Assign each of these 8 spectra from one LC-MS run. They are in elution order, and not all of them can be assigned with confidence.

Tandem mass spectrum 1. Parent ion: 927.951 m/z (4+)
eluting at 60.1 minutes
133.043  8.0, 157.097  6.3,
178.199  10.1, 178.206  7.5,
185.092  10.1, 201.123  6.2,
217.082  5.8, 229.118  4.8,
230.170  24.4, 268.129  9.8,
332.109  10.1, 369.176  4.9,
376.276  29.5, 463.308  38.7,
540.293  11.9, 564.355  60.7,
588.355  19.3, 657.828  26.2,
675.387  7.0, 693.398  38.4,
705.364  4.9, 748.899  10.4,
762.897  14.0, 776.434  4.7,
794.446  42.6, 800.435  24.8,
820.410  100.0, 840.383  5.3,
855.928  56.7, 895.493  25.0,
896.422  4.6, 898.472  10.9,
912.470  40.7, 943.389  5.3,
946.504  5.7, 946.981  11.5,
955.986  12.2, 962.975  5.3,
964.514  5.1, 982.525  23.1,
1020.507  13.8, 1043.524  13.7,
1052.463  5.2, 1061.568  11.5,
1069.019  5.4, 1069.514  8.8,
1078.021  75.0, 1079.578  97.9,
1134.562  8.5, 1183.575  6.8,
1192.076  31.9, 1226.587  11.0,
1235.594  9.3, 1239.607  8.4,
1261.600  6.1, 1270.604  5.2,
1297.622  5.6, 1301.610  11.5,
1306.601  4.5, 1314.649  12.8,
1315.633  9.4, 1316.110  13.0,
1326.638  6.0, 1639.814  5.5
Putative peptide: TEK[TMT6plex]PDQDRDPIDALSEDLDSC[Carbamidomethyl]PSTTETSK[TMT6plex]
Posterior probability: 99%
Close rivals: -
Theoretical neutral mass: 3707.7726 Da
Fragment matches:
y1 376.276
y2 463.308
y3 564.355
y4 693.398
y5 794.446
y6 895.493
y7 982.525
y8 1079.578
y8^2 540.293
y9 1239.607
y10 1326.638
b3 588.355
b5 800.435
b7 1043.524
b9 1314.649
b9^2 657.828
b11^2 762.897
b12 1639.814
b12^2 820.410
b13^2 855.928
b14^2 912.470
b15^2 955.986
b16^2 1020.507
b17^2 1078.021
b18^2 1134.562
b19^2 1192.076
b20^2 1235.594
y4-H2O 675.387
y5-H2O 776.434
y7-H2O 964.514
y8-H2O 1061.568
b9-NH3 1297.622
b15-H2O^2 946.981
b17-H2O^2 1069.019
b17-NH3^2 1069.514
b20-H2O^2 1226.587
b21-H2O^2 1306.601
PS-CO internal 157.097
PS internal 185.092
LS internal 201.123
SE internal 217.082
ID internal 229.118
SED internal 332.109
imm C(cam) 133.043
cleaved tag 230.170

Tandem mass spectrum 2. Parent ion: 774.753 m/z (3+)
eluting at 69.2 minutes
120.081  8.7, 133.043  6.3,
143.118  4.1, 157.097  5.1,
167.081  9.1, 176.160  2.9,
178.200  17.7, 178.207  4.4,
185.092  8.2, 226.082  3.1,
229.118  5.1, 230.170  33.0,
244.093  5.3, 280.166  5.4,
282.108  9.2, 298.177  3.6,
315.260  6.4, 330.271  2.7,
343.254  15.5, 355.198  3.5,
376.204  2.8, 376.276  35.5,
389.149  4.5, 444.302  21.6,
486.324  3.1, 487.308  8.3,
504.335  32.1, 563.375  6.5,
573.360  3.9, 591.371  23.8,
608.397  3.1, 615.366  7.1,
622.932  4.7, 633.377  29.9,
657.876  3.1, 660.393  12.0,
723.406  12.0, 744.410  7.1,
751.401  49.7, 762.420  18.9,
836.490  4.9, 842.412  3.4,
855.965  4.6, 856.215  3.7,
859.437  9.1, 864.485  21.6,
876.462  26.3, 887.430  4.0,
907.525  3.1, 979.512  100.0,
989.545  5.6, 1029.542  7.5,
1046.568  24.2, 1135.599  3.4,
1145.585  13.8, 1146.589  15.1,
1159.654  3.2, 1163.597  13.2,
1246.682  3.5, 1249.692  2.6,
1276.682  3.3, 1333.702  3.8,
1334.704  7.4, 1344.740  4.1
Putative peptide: [TMT6plex]-ITFC[Carbamidomethyl]IDPSLGLNEEQK[TMT6plex]
Posterior probability: 99%
Close rivals: -
Theoretical neutral mass: 2321.2343 Da; Peptide ends: one end was not made by the enzyme
Fragment matches:
y1 376.276
y2 504.335
y3 633.377
y4 762.420
y5 876.462
y6 989.545
y7 1046.568
y8 1159.654
y9 1246.682
b1 343.254
b2 444.302
b3 591.371
b4 751.401
b5 864.485
b6 979.512
b8 1163.597
b9 1276.682
b10 1333.702
y2-H2O 486.324
y2-NH3 487.308
y3-H2O 615.366
y4-H2O 744.410
y5-NH3 859.437
y7-NH3 1029.542
b3-H2O 573.360
b8-H2O 1145.585
a1 315.260
a3 563.375
a4 723.406
a5 836.490
a8 1135.599
PS-CO internal 157.097
PS-H2O internal 167.081
PS internal 185.092
NE-H2O internal 226.082
ID internal 229.118
NE internal 244.093
PSL-H2O internal 280.166
PSL internal 298.177
PSLG internal 355.198
C[Carbamidomethyl]ID internal 389.149
imm F 120.081
imm C(cam) 133.043
cleaved tag 230.170
b8-H2O+i 1146.589

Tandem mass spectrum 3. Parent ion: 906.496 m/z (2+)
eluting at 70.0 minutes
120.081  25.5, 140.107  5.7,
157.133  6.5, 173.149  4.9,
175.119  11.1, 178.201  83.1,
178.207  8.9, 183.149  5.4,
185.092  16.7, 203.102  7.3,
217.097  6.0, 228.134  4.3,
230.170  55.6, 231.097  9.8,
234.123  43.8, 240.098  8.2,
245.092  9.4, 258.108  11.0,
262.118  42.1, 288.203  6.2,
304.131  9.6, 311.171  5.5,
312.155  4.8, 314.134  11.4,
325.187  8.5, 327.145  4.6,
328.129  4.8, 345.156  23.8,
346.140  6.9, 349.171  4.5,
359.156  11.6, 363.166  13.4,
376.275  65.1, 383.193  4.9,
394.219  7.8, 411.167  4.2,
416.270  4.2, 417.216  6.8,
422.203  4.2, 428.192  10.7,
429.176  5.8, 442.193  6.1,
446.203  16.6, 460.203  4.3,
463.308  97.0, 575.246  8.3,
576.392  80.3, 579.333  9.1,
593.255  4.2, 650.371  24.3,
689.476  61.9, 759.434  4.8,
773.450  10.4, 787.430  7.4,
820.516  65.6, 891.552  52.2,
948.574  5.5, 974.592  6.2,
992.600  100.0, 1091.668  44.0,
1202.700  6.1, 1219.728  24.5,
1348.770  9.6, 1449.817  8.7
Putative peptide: NFTTEQVTAMLLSK[TMT6plex]
Posterior probability: 99%
Close rivals: -
Theoretical neutral mass: 1810.9702 Da
Fragment matches:
y1 376.275
y2 463.308
y3 576.392
y4 689.476
y5 820.516
y6 891.552
y7 992.600
y8 1091.668
y9 1219.728
y10 1348.770
y11 1449.817
b2 262.118
b3 363.166
b5 593.255
y7-H2O 974.592
y9-NH3 1202.700
b2-NH3 245.092
b3-H2O 345.156
b3-NH3 346.140
b4-H2O 446.203
b5-H2O 575.246
a2 234.123
TT-H2O internal 185.092
TT internal 203.102
QV internal 228.134
TE internal 231.097
EQ-H2O internal 240.098
EQ internal 258.108
TAM internal 304.131
TEQ internal 359.156
TAML internal 417.216
TTEQ internal 460.203
imm F 120.081
cleaved tag 230.170

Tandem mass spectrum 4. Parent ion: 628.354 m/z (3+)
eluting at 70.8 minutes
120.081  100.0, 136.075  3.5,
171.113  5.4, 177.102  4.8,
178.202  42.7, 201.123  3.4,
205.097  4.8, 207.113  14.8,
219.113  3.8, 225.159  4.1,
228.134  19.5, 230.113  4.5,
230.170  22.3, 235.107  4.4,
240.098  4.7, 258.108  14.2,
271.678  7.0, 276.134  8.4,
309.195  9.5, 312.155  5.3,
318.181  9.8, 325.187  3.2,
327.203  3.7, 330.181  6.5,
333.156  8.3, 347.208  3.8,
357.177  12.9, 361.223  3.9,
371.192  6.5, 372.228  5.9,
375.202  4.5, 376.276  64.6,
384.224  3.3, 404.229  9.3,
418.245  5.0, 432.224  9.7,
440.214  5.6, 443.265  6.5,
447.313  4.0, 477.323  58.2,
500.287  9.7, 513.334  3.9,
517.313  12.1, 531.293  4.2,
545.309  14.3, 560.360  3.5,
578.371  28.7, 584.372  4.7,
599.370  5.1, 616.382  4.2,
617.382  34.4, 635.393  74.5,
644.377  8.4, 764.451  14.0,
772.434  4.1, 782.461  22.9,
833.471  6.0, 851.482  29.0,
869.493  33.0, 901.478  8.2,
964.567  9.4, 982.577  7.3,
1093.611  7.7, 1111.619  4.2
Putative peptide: LGFAGVVQEISFGTTK[TMT6plex]
Posterior probability: 99%
Close rivals: -
Theoretical neutral mass: 1882.0403 Da
Fragment matches:
y1 376.276
y2 477.323
y3 578.371
y4 635.393
y5 782.461
y6 869.493
y7 982.577
y8 1111.619
b2 171.113
b3 318.181
b6 545.309
b7 644.377
b8 772.434
b9 901.478
y3-H2O 560.360
y4-H2O 617.382
y4-H2O^2 309.195
y5-H2O 764.451
y6-H2O 851.482
y7-H2O 964.567
y8-H2O 1093.611
a6 517.313
a7 616.382
GF-CO internal 177.102
IS internal 201.123
GF internal 205.097
SF-CO internal 207.113
FA internal 219.113
VQ internal 228.134
QE-CO internal 230.113
SF internal 235.107
QE-H2O internal 240.098
QE internal 258.108
GFA internal 276.134
VVQ internal 327.203
GFAG internal 333.156
VQE internal 357.177
QEI internal 371.192
FAGV internal 375.202
GVVQ internal 384.224
imm F 120.081
cleaved tag 230.170

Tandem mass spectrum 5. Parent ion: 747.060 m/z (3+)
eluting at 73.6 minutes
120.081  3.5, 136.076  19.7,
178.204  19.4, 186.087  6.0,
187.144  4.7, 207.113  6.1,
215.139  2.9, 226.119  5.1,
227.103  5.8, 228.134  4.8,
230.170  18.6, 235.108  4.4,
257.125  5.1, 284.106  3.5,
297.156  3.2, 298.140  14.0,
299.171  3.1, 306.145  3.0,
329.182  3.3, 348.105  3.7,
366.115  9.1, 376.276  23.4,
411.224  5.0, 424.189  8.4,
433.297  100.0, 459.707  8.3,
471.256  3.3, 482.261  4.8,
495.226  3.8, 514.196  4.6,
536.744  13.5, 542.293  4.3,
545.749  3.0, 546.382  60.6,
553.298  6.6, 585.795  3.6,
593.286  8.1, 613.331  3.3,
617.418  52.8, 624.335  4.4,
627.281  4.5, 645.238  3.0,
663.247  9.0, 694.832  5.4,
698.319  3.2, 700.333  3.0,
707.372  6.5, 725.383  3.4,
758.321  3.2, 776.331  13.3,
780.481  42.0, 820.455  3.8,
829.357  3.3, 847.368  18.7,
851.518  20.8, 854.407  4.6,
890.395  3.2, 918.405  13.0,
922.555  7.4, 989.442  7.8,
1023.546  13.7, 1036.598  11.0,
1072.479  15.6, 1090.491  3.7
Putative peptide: M[Oxidation]SMPEALAAATINAAYALGK[TMT6plex]
Posterior probability: 65%
Close rivals: MSM[Oxidation]PEALAAATINAAYALGK[TMT6plex] 35%
The site of the modification is ambiguous.
Fragment matches, assuming the first:
y1 376.276
y2 433.297
y3 546.382
y4 617.418
y5 780.481
y6 851.518
y7 922.555
y8 1036.598
b3 366.115
b6 663.247
b7 776.331
b8 847.368
b9 918.405
b10 989.442
b11 1090.491
b3-H2O 348.105
b6-H2O 645.238
b7-H2O 758.321
b8-H2O 829.357
b9-CH4SO 854.407
b11-H2O 1072.479
NA internal 186.087
TI-CO internal 187.144
AY-CO internal 207.113
TI internal 215.139
PE internal 227.103
IN internal 228.134
AY internal 235.108
NAA internal 257.125
PEA internal 298.140
INA internal 299.171
AAY internal 306.145
TIN internal 329.182
PEAL internal 411.224
PEALA internal 482.261
PEALAA internal 553.298
imm Y 136.076
cleaved tag 230.170

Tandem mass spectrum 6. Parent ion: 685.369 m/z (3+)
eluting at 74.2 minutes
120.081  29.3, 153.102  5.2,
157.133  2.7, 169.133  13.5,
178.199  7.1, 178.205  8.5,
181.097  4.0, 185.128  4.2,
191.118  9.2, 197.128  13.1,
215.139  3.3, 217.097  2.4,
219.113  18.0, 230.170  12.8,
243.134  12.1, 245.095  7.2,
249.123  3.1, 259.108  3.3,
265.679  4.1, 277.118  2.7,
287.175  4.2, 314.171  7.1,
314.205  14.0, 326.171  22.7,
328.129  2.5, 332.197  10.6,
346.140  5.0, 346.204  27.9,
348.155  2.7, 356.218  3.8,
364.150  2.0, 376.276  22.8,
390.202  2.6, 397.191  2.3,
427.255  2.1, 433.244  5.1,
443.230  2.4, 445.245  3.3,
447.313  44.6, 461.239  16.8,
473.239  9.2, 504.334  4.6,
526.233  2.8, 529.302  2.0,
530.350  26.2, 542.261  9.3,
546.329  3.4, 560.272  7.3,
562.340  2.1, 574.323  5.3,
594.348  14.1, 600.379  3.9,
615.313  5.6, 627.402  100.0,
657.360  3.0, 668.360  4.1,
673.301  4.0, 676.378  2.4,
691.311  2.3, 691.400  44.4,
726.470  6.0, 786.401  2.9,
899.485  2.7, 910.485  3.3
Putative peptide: FALEIPVEFSMVPM[Oxidation]AK[TMT6plex]
Posterior probability: 99%
Close rivals: -
Theoretical neutral mass: 2053.0831 Da
Fragment matches:
y1 376.276
y2 447.313
y3 594.348
y4 691.400
y4^2 346.204
b2 219.113
b3 332.197
b4 461.239
b5 574.323
b8 899.485
y3-CH4SO 530.350
y4-CH4SO 627.402
y4-CH4SO^2 314.205
y5-CH4SO 726.470
b4-H2O 443.230
a2 191.118
a4 433.244
a5 546.329
ALE internal 314.171
PVE internal 326.171
EFS-H2O internal 346.140
LEI internal 356.218
EFS internal 364.150
ALEI internal 427.255
PVEF internal 473.239
PVEFS internal 560.272
PVEFSM internal 691.311
imm F 120.081
cleaved tag 230.170

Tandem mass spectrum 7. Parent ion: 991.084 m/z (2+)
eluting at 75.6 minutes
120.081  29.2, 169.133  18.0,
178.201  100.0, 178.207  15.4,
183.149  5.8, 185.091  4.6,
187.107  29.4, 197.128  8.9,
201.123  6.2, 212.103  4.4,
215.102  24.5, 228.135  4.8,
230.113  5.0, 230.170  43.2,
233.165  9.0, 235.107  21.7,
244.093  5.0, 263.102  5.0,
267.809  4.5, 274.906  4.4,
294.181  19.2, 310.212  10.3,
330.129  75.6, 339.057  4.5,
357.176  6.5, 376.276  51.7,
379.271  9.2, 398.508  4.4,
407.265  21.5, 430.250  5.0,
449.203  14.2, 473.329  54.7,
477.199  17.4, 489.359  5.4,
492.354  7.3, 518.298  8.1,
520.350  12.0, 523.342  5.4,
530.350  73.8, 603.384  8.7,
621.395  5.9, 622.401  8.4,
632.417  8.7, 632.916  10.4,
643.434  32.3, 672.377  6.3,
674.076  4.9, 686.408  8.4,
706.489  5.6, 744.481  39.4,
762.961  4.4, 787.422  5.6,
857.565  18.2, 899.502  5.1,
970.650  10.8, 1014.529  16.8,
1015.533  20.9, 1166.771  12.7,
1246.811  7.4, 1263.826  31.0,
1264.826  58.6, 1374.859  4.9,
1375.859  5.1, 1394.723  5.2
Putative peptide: DVDFIQPPVLLTLGPK[TMT6plex]
Posterior probability: 99%
Close rivals: -
Theoretical neutral mass: 1980.1499 Da
Fragment matches:
y1 376.276
y2 473.329
y3 530.350
y4 643.434
y5 744.481
y6 857.565
y7 970.650
y9 1166.771
y10 1263.826
y10^2 632.417
b2 215.102
b3 330.129
b4 477.199
y11-NH3 1374.859
a2 187.107
a4 449.203
PV-CO internal 169.133
PV internal 197.128
DF-CO internal 235.107
DF internal 263.102
PPV internal 294.181
PVL internal 310.212
PPVL internal 407.265
PPVLL internal 520.350
PPVLLT internal 621.395
imm F 120.081
cleaved tag 230.170
y10^2+i 632.916
y11-NH3+i 1375.859

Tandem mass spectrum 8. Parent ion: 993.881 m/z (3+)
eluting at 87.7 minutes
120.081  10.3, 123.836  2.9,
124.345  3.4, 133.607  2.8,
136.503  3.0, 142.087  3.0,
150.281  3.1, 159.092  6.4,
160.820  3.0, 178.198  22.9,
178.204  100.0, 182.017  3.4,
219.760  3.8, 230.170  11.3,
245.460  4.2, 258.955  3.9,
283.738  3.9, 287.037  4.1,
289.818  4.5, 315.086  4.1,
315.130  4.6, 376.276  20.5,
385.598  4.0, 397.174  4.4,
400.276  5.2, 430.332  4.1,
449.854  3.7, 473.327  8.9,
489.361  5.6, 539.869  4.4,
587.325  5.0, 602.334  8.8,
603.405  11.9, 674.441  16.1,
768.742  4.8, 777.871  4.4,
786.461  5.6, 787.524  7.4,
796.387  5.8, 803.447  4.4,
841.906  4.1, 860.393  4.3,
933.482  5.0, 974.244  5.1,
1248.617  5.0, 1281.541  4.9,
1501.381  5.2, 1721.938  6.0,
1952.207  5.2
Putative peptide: [TMT6plex]-KEDIAM[Oxidation]WEVNEAFSVVVLANIK[TMT6plex]
Posterior probability: 60%
Close rivals: K[TMT6plex]EDIAM[Oxidation]WEVNEAFSVVVLANIK[TMT6plex] 30%
The site of the modification is ambiguous.
Fragment matches, assuming the first:
y1 376.276
y2 489.361
y3 603.405
y4 674.441
y5 787.524
b3 602.334
b5 786.461
b6 933.482
b8 1248.617
NEA internal 315.130
imm F 120.081
imm W 159.092
cleaved tag 230.170

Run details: Organism(s): Mus musculus. Conditions of this sample: run type: fraction series; material: liver; genotype: Hlcs floxed; time: 24 h fasted; tmt mix: eGFP-injected control and iCre-injected Hlcs liver knockout; fraction: 8. Digestion of the proteins employed trypsin. MS/MS on Orbitrap Fusion Lumos, fragmentation by HCD.